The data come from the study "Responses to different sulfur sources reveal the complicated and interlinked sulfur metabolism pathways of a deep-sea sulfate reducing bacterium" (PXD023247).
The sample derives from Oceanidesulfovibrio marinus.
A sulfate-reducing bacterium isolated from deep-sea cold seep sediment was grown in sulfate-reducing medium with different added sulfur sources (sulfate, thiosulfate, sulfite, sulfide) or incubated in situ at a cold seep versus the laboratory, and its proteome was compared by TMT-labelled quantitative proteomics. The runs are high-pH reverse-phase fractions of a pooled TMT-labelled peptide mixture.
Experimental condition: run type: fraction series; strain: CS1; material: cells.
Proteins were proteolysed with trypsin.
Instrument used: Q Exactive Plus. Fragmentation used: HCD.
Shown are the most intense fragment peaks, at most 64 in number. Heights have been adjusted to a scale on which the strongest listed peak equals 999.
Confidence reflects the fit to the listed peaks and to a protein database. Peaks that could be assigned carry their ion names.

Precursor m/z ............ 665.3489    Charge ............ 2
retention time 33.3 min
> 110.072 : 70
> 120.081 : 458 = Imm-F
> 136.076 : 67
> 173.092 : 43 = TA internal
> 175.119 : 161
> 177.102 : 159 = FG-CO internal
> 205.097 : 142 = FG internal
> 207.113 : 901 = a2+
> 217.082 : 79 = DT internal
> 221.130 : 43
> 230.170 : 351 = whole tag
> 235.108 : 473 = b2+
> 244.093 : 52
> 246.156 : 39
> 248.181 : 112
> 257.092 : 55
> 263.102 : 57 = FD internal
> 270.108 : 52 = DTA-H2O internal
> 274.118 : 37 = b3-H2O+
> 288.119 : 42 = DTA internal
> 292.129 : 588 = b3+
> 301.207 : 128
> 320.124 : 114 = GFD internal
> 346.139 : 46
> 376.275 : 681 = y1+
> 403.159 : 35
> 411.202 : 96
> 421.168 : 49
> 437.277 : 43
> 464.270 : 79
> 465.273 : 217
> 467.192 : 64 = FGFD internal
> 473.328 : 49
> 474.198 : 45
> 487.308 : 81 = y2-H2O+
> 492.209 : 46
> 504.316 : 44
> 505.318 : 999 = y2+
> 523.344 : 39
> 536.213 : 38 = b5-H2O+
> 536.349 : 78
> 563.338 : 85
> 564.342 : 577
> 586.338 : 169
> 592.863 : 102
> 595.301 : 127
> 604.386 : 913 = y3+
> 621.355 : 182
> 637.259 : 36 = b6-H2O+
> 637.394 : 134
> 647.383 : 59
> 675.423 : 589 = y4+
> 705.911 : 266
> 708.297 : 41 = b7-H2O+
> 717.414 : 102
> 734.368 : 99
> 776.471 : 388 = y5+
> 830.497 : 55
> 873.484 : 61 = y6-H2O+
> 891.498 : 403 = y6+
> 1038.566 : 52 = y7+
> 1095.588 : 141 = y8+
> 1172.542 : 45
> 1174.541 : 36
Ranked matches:
  SFGFDTAVEK[TMT6plex] (99%)
Modifications: a TMT 6/10/11-plex tag on K10
Elemental formula: C58[13C]4H93N12[15N]O19
Calculated mass: 1328.6815 Da
Precursor mass error: +1.3 ppm
Intensity explained: 69%
Bond coverage: 8 of 9
Protein match: ATP-dependent 6-phosphofructokinase (DQK91_12980, A0A6P1ZFX2)
Position in protein: 217-226
Protein's organism: Oceanidesulfovibrio marinus
Neutral mass: 1328.683 Da
Order not fixed by the main ion series: S1-F2